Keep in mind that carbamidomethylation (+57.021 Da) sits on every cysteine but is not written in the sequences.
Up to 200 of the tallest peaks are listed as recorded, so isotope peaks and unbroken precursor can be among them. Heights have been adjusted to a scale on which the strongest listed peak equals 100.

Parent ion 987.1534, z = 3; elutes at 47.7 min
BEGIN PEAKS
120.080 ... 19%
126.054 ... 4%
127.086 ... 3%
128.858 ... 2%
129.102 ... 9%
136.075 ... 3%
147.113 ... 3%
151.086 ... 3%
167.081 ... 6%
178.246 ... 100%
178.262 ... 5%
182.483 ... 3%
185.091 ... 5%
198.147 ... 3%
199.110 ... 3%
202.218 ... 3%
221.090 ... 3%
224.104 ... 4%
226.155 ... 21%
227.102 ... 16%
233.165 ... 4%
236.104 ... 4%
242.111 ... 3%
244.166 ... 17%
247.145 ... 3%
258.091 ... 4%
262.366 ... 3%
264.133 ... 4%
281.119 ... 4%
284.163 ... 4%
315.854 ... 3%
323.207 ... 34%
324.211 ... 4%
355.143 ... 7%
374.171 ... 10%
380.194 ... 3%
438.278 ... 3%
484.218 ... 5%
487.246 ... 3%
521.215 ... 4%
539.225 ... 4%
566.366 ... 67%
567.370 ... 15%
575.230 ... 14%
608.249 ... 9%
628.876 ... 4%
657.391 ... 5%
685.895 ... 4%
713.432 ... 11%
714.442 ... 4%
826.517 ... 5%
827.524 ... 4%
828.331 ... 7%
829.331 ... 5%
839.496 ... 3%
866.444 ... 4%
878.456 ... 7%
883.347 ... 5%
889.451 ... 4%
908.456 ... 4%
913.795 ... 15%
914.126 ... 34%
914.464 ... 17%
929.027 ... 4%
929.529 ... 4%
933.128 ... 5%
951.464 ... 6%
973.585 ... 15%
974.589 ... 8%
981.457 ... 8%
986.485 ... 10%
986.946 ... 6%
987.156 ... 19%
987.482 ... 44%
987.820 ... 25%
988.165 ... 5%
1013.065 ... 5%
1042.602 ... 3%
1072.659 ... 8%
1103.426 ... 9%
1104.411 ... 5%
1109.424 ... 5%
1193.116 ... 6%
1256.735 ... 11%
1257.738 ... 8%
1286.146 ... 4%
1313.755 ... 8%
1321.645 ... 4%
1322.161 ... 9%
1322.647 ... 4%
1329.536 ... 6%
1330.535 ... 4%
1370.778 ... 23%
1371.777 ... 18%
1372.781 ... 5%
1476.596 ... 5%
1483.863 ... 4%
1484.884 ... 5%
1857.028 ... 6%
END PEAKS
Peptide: YGPPCP[Oxidation]SCPAPEFLGGPSVFLFPPKPK (more likely than not)
Observed mass: 2958.438 Da
Fragment assignments: y1 = 147.11, y2 = 244.17, y5 = 566.37, y6 = 713.43, y7 = 826.52, y8 = 973.59, y9 = 1072.66, y11 = 1256.74, y11++ = 628.88, y12 = 1313.76, y12++ = 657.39, y13 = 1370.78, y13++ = 685.90, y14 = 1483.86, y17 = 1857.03, y17++ = 929.03, y19++ = 1013.07, y22++ = 1193.12, y24++ = 1321.65, y25+++ = 913.80, b2 = 221.09, b5 = 575.23, b10 = 1103.43, b12 = 1329.54, b13 = 1476.60, y1-H2O = 129.10, y2-H2O = 226.16, precursor+++ = 987.16, internal GPS-H2O = 224.10, internal GPS = 242.11, internal PPK = 323.21, internal PPC = 355.14, internal PEF = 374.17, imm F = 120.08, imm Y = 136.08, internal PPK M+1 = 324.21, y5 M+1 = 567.37, y6 M+1 = 714.44, y7 M+1 = 827.52, y25+++ M+1 = 914.13, y25+++ M+2 = 914.46, y17++ M+1 = 929.53, y8 M+1 = 974.59, precursor+++ M+1 = 987.48, precursor+++ M+2 = 987.82, y11 M+1 = 1257.74, b12 M+1 = 1330.54, y13 M+1 = 1371.78, y13 M+2 = 1372.78

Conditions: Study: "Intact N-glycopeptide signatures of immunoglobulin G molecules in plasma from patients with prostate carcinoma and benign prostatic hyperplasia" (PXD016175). Sample details: organism: Homo sapiens; material: blood plasma, purified IgG; clinical group: prostate carcinoma; extract: HILIC N-glycopeptide enrichment. Cleaved with trypsin. Data were collected with HCD fragmentation on Orbitrap Fusion Lumos.